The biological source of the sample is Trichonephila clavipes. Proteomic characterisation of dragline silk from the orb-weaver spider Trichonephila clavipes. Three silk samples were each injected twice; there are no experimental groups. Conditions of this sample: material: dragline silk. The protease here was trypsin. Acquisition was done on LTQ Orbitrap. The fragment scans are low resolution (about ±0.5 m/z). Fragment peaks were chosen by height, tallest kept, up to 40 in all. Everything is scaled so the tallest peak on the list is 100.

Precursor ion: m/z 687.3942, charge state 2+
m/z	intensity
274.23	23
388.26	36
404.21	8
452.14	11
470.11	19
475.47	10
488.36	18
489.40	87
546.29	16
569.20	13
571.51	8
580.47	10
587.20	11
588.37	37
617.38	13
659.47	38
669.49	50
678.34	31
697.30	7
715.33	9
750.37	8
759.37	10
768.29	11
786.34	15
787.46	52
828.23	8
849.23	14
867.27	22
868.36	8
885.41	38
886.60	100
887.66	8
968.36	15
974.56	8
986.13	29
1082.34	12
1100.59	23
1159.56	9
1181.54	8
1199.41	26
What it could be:
1) LTSSVVQAVTNVR: confident, 99%
Modifications: none
Elemental formula: C58H104N18O20
Error: +4.7 ppm
Explained intensity: 67%
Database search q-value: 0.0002
Organism: Trichonephila clavipes
Stretches of unproven order: L1-T2, S3-V5, V12-R13
Marked peaks:
274.23	23	y2+ or a3+
388.26	36	y3+
404.21	8	n/a
452.14	11	n/a
470.11	19	b5-H2O+
475.47	10	n/a
488.36	18	b5+
489.40	87	y4+
546.29	16	n/a
569.20	13	n/a
571.51	8	y11-H2O++ or y5-NH3+
580.47	10	y11++
587.20	11	b6+
588.37	37	y5+
617.38	13	n/a
659.47	38	y6+
669.49	50	n/a
678.34	31	precursor-H2O++
697.30	7	b7-H2O+
715.33	9	b7+
750.37	8	n/a
759.37	10	n/a
768.29	11	n/a
786.34	15	b8+
787.46	52	y7+
828.23	8	n/a
849.23	14	n/a
867.27	22	n/a
868.36	8	n/a
885.41	38	b9+
886.60	100	y8+
887.66	8	y8+ 13C
968.36	15	n/a
974.56	8	n/a
986.13	29	n/a
1082.34	12	n/a
1100.59	23	b11+
1159.56	9	y11+
1181.54	8	b12-H2O+
1199.41	26	n/a